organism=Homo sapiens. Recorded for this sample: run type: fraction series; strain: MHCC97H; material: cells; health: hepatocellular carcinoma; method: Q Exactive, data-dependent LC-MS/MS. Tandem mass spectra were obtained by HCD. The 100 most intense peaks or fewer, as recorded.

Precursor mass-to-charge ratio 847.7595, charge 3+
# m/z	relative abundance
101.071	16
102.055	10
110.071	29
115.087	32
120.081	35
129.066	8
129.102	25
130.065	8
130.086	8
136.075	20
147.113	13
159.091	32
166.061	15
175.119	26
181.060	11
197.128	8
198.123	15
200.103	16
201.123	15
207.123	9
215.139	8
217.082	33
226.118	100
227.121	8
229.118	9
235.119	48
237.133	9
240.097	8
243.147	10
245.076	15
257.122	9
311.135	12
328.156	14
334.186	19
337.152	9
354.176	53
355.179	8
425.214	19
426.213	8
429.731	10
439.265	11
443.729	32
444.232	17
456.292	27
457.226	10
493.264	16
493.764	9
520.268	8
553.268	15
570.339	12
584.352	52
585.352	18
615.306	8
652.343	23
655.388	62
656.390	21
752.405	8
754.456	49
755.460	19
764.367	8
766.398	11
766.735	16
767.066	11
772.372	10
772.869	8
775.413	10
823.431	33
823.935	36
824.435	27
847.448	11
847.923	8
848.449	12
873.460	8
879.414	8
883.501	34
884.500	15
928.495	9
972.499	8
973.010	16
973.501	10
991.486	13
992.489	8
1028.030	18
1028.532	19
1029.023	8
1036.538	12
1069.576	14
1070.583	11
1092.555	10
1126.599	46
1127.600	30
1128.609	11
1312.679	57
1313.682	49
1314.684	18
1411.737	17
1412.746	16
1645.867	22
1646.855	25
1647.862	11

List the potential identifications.
1) DEPQQAQVPHVWGWEVAGAPALR [0.99]

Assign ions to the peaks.
GAP internal (226.118) | y7+ (655.388) | y12+ (1312.679) | PQQ internal (354.176) | y6+ (584.352) | y12+ 13C (1313.682) | y8+ (754.456) | y11+ (1126.599) | y15++ 13C (823.935) | y9+ (883.501) | a2+ (217.082) | y15++ (823.431) | imm. W (159.091) | y11+ 13C (1127.600) | imm. H (110.071) | y4+ (456.292) | y15++ 13C2 (824.435) | y1+ (175.119) | PQQAQV internal (652.343) | y15+ (1645.867) | y7+ 13C (656.390) | y19-NH3++ 13C (1028.532) | VPH internal (334.186) | PQQA internal (425.214) | y8+ 13C (755.460) | y6+ 13C (585.352) | y12+ 13C2 (1314.684) | y19-NH3++ (1028.030) | y13+ (1411.737) | AGA internal (200.103) | y13+ 13C (1412.746) | imm. Q (101.071) | PQQAQ internal (553.268) | b2+ (245.076) | y9+ 13C (884.500) | y10+ (1069.576) | y19++ (1036.538) | y11+ 13C2 (1128.609) | y4-NH3+ (439.265) | y14-NH3++ (766.398) | y10+ 13C (1070.583) | imm. E (102.055) | PQQ internal 13C (355.179) | PHVW internal (520.268) | GAP internal 13C (227.121)

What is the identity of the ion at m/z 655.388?
m/z 655.388 corresponds to y7+, i.e. the last 7 residues (AGAPALR), charge 1+.

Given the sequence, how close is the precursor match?
Compared with the calculated m/z (847.7593), the error amounts to +0.2 ppm.

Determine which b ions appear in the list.
b2.